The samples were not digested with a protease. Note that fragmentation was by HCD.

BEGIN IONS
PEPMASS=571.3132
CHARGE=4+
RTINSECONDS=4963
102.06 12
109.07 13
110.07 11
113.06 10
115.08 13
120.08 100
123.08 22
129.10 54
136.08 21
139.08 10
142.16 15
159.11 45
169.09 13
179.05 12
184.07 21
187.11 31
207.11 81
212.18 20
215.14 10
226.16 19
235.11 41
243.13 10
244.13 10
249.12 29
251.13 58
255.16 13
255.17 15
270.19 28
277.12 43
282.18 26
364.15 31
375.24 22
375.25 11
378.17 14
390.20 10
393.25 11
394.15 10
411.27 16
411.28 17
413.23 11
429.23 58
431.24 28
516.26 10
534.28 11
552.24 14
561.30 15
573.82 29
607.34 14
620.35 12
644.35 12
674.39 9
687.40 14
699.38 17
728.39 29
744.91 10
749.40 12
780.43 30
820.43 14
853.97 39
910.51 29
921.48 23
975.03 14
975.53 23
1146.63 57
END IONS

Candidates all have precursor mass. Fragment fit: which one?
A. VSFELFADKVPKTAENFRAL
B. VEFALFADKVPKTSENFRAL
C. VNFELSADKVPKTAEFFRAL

VSFELFADKVPKTAENFRAL, candidate A.

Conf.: confident, 99%
Fragment assignments: 620.35 -> y5; 749.40 -> y6 +E; 820.43 -> y7 +A; 921.48 -> y8 +T; 1146.63 -> y10 +PK; 573.82 -> y10(2+); 687.40 -> y12(2+) +KV; 744.91 -> y13(2+) +D; 780.43 -> y14(2+) +A; 853.97 -> y15(2+) +F; 910.51 -> y16(2+) +L; 607.34 -> y16(3+); 975.03 -> y17(2+) +E; 699.38 -> y18(3+) +F; 728.39 -> y19(3+) +S; 187.11 -> b2 +VS; 159.11 -> a2; 364.15 -> internal SFE; 390.20 -> internal FEL; 102.06 -> imm(E); 120.08 -> imm(F); 975.53 -> y17(2+) isotope